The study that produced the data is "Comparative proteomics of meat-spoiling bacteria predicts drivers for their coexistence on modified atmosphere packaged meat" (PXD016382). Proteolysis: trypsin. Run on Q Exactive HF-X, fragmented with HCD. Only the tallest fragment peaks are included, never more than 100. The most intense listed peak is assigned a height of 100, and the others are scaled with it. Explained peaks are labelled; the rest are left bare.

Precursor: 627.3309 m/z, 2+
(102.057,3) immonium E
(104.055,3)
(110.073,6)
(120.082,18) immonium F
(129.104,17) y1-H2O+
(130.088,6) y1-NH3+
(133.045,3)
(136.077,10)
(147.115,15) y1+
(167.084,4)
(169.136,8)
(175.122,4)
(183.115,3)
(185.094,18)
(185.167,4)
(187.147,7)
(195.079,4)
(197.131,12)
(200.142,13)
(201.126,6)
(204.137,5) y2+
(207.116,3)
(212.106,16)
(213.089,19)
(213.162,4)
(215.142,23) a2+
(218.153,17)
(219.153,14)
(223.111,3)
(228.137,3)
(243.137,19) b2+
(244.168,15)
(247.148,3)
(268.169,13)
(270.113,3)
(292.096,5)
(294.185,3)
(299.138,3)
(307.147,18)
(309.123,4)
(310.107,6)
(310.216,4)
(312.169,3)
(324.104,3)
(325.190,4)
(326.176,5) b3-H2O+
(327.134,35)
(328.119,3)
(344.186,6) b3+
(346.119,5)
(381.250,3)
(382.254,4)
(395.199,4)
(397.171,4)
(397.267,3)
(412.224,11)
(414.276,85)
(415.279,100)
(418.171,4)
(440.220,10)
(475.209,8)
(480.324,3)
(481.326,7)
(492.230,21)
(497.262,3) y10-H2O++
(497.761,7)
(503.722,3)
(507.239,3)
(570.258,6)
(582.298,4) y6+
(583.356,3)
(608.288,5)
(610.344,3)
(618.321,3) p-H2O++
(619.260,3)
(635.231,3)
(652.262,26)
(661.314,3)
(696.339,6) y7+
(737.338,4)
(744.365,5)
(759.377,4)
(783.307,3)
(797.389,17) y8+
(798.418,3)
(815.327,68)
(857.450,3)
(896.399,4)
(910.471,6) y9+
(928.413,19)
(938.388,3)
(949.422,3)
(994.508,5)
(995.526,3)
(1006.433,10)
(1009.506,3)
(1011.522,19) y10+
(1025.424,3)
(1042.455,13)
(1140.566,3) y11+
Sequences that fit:
  IETLTNSSGFGK: 99%
Modified residues: none
Calculated mass: 1252.6299 Da
Precursor mass error: +13.8 ppm
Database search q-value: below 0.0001
Neutral mass: 1252.647 Da
Order taken from the database: S7-F10
Likely co-fragmented peptide: VFGPDETMSNR [z=2] - 175.122 -> y1+, 247.148 -> b2+, 507.239 -> y4+, 608.288 -> y5+, 737.338 -> y6+, 949.422 -> y8+, 1006.433 -> y9+